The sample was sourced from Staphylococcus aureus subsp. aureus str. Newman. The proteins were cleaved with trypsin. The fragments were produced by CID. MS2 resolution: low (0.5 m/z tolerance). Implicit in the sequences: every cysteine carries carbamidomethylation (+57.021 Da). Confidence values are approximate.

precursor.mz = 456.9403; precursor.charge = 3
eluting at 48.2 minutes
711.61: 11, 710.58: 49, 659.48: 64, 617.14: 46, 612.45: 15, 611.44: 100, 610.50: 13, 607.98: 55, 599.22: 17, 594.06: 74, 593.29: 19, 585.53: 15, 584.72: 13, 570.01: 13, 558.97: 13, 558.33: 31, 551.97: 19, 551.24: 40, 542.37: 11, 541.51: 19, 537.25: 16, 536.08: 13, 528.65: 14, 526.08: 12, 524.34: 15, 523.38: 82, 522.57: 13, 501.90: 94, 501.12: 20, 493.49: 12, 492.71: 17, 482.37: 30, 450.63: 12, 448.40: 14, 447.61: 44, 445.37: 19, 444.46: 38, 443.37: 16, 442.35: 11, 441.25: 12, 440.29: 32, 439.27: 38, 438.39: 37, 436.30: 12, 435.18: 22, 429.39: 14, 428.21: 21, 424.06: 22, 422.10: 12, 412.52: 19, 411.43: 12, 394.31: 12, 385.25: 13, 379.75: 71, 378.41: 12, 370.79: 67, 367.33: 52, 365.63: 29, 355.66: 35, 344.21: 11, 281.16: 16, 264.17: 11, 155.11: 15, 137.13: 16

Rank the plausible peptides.
NR(+10)IEK(+8)VEDVLK(+8)
Estimated confidence: very strong, 99%
Other contenders: none found

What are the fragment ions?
{"y1": 155.11, "y3": 367.33, "y4": 482.37, "y5": 611.44, "y6": 710.58, "y6++": 355.66, "y7++": 424.06, "b2": 281.16, "b3": 394.31, "b4": 523.38, "b5": 659.48, "b6++": 379.75, "b7++": 444.46, "b8++": 501.90, "b9++": 551.24, "b10++": 607.98, "b2-NH3": 264.17, "b4 iso1": 524.34, "y5 iso1": 612.45, "y6 iso1": 711.61}

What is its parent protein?
Polyribonucleotide nucleotidyltransferase (pnp, A6QGH3), residues 661 to 671.

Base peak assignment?
m/z 611.44 is labelled y5, which refers to the last 5 residues (EDVLK), charge 1+.

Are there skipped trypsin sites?
Zero missed sites.

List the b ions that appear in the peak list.
b2, b3, b4, b5, b6, b7, b8, b9 and b10.